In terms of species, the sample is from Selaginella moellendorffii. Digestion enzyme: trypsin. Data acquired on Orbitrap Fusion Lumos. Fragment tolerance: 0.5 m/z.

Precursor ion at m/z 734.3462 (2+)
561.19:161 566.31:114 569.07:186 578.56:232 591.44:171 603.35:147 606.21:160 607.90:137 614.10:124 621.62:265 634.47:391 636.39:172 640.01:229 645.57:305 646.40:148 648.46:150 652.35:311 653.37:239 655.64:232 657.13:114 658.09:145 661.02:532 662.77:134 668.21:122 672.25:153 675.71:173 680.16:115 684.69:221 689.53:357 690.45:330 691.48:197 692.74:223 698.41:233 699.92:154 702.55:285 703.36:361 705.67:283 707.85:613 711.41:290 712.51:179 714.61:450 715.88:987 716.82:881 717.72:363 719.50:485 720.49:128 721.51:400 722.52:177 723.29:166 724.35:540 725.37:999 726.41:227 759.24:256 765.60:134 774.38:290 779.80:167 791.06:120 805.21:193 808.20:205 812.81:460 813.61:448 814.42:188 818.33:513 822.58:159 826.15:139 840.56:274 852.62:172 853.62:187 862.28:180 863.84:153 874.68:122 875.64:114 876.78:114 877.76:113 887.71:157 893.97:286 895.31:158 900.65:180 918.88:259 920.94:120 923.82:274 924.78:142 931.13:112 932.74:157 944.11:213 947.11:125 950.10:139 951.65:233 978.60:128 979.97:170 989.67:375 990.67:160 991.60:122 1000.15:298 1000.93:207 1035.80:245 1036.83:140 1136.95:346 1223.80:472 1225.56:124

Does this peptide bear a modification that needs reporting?
No reportable modification.

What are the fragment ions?
mz,ion
725.37,precursor-H2O++
661.02,y12++
818.33,y7+
1223.80,y11+
989.67,y9+
689.53,y6+
1136.95,y10+
990.67,y9+ iso1
932.74,y8+

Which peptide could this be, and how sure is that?
1) FPSFGNEGSLEQR	confident, 99%

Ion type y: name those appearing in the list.
y6, y7, y8, y9, y10, y11 and y12.

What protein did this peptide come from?
Chitin-binding type-1 domain-containing protein (SELMODRAFT_443112, D8RYP3), residues 110 to 122.

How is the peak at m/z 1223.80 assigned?
You are looking at y11+ at m/z 1223.80, which corresponds to the last 11 residues (SFGNEGSLEQR), charge 1+.